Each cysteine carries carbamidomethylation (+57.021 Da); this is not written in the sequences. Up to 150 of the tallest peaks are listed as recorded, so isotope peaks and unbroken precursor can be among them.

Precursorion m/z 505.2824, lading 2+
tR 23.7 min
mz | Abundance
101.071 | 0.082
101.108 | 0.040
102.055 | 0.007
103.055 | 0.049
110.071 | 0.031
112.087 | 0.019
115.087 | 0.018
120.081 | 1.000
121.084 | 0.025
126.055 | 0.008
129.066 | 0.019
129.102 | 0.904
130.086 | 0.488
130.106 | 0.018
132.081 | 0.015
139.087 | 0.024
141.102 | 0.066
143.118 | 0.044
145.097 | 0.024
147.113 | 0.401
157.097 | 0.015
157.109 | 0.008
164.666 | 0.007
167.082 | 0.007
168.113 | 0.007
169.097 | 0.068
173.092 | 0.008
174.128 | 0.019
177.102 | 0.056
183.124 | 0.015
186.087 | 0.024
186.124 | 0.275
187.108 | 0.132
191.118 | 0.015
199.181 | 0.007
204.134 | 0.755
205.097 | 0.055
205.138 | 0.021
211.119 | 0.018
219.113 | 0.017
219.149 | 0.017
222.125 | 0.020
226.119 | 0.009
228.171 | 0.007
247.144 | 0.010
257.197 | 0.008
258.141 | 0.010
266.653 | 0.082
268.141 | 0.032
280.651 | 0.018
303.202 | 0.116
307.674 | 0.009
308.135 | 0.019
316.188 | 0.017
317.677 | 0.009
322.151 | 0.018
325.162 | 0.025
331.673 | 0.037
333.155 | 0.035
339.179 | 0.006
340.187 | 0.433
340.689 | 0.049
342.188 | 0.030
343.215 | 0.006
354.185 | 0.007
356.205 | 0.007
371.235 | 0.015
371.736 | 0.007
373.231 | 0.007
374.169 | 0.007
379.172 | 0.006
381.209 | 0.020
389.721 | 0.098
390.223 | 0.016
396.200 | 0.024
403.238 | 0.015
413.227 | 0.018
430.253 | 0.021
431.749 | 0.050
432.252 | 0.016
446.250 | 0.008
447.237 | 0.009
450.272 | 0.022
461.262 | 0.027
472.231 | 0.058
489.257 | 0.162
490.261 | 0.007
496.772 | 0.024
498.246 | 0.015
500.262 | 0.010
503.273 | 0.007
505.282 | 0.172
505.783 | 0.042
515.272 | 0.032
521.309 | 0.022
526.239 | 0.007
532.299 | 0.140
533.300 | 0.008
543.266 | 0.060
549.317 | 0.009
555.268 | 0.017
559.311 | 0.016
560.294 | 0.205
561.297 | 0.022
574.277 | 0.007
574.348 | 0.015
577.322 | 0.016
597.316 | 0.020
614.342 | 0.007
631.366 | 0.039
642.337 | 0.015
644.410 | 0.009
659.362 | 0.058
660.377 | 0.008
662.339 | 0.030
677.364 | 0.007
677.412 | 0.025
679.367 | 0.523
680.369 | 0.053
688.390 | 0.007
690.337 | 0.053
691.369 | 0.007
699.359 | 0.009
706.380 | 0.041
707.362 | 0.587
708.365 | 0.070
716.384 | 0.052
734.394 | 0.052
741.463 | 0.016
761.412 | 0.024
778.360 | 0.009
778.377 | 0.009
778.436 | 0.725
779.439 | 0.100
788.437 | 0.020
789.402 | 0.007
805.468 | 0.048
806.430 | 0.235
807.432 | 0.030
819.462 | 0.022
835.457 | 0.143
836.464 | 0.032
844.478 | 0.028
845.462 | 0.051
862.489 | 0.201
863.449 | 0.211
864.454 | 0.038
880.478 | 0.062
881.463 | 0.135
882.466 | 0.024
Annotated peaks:
ion	m/z
y1 +K	147.113
y2 +G	204.134
y3 +V	303.202
y4 +F	450.272
y5 +A	521.309
y6 +R	677.412
y7 +Q	805.468
y7++	403.238
y8 +G	862.489
y8++	431.749
b2 +FG	205.097
b3 +Q	333.155
b4 +R	489.257
b5 +A	560.294
b5++	280.651
b6 +F	707.362
b6++	354.185
b7 +V	806.430
b8 +G	863.449
y1-H2O	129.102
y1-NH3	130.086
y2-H2O	186.124
y2-NH3	187.108
y6-NH3	660.377
y7-NH3	788.437
y8-NH3	845.462
b4-NH3	472.231
b5-NH3	543.266
b6-NH3	690.337
b7-NH3	789.402
a2	177.102
a4	461.262
a5	532.299
a6	679.367
a7	778.436
a8	835.457
parent-NH3++	496.772
parent++	505.282
internal VG	157.097
internal GQ	186.087
internal AF-CO	191.118
internal AF	219.113
internal FV-CO	219.149
internal FV	247.144
internal GQR	342.188
internal QRA	356.205
internal GQRA	413.227
internal QRAF	503.273
imm(Q)	101.071
imm(K)	101.108
imm(R-NH3)	112.087
imm(F)	120.081
imm(F) 13C	121.084
y1-H2O 13C	130.106
y2 13C	205.138
y8++ 13C	432.252
b4 13C	490.261
parent++ 13C	505.783
a5 13C	533.300
b5 13C	561.297
a6 13C	680.369
b6 13C	708.365
a7 13C	779.439
b7 13C	807.432
a8 13C	836.464
b8 13C	864.454
Possible identities:
1) FGQRAFVGK, confident
Elemental formula: C47H72N14O11; Theoretical neutral mass: 1008.5505 Da; Error: -0.2 ppm; Intensity explained: 79%; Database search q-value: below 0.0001

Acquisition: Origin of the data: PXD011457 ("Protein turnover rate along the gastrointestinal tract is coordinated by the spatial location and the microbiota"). Biological source: Mus musculus. The sample: fraction: SAX fraction pH 11. Protein cleavage by trypsin. The technique used to fragment the peptides was HCD.